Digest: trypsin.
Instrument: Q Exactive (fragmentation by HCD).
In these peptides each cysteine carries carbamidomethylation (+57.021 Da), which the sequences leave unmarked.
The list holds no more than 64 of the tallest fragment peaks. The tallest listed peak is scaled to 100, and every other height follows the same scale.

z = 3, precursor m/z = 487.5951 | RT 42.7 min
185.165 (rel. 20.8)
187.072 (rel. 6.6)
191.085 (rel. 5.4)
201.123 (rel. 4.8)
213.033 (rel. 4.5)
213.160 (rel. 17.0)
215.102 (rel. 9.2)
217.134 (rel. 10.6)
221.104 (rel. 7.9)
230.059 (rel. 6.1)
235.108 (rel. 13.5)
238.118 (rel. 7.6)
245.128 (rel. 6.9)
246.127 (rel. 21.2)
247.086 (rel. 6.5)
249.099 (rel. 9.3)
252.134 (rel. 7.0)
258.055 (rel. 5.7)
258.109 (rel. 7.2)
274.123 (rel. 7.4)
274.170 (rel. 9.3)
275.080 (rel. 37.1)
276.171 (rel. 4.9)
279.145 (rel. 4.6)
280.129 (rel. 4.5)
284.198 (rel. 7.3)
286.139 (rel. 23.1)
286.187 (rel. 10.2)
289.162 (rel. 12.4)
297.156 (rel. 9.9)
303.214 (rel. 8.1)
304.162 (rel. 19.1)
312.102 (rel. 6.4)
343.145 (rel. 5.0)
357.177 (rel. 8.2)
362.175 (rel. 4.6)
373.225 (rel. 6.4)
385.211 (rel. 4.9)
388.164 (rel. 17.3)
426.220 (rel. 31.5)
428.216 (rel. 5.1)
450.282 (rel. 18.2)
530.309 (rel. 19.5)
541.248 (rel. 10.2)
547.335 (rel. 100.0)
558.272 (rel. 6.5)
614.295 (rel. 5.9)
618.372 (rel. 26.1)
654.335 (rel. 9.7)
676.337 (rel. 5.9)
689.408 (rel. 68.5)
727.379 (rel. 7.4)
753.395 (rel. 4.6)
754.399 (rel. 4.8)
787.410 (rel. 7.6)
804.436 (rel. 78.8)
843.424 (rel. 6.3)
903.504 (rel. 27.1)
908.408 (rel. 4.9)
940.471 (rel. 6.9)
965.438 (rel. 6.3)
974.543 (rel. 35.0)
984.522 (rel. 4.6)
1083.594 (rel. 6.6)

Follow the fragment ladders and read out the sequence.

The 3+ precursor at m/z 487.5951 corresponds to a neutral mass of 1459.763 Da.

We read the y series from the C-terminus, starting from water plus a proton (19.018):
y2 303.214: +284.196 = a gap that could be K + R
y3 450.282: +147.068 = F
y4 547.335: +97.053 = P
y5 618.372: +71.037 = A
y6 689.408: +71.036 = A
y7 804.436: +115.028 = D
y8 903.504: +99.068 = V
y9 974.543: +71.039 = A
MH+ exceeds the last y ion by 486.23, corresponding to a gap of unknown composition

b series, N-terminal residue first, counted from a proton (1.007):
b2 275.080: +274.073 = a gap that could be C(+57.02) + N
b3 388.164: +113.084 = L/I
b5 558.272: +170.108 = a gap that could be A + V, or G + L/I

From b 388.164, y 974.543 and the neutral mass: 99.07 = V

So far the sequence reads [274.073 Da]LVAVDAAPF[284.196 Da], with masses in place of the unread parts. Mass does not tell L from I, so L stands for either.

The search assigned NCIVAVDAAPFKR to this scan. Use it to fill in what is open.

NC[Carbamidomethyl] accounts for the 274.073 gap (calc. 274.074).
KR accounts for the 284.196 gap (calc. 284.196).
The whole peptide comes to 1459.761 Da, against 1459.763 measured.

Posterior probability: 99%
Annotated peaks:
185.165  internal IV-CO
187.072  internal DA
213.160  internal IV
215.102  internal VD
217.134  y3-NH3(2+)
245.128  internal PF
246.127  internal CI-CO
247.086  a2
258.055  b2-NH3
258.109  internal DAA
274.123  internal CI
274.170  y4(2+)
275.080  b2
276.171  internal FK
284.198  internal IVA
286.139  internal AVD
286.187  y2-NH3
303.214  y2
357.177  internal AVDA
373.225  internal PFK
388.164  b3
450.282  y3
530.309  y4-NH3
541.248  b5-NH3
547.335  y4
558.272  b5
618.372  y5
689.408  y6
787.410  y7-NH3
804.436  y7
903.504  y8
974.543  y9